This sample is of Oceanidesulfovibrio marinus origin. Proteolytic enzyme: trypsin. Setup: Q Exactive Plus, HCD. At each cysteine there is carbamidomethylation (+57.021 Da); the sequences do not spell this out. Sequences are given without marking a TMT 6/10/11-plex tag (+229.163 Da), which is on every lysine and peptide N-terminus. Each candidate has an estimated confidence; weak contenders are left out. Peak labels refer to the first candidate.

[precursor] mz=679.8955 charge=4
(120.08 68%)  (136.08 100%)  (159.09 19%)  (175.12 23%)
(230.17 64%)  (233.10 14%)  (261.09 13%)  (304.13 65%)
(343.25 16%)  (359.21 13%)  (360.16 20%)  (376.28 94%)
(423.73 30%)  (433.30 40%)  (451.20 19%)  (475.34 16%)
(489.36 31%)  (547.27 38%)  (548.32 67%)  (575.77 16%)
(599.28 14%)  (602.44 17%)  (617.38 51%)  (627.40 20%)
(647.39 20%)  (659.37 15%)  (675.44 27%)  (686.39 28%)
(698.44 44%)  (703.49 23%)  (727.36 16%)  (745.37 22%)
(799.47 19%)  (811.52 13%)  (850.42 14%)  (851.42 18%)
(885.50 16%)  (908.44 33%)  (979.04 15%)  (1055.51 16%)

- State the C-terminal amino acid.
  That is lysine (K).

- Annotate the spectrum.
  y1: 376.28
y2: 433.30
y3: 548.32
y4: 647.39
b1: 343.25
b4: 627.40
b5: 698.44
b6: 811.52
b11++: 799.47
b14++: 979.04
internal-PFD: 360.16
imm F: 120.08
whole tag: 230.17

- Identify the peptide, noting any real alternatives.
  LVNAALENGEKPFDIVN(deam)GK [very strong]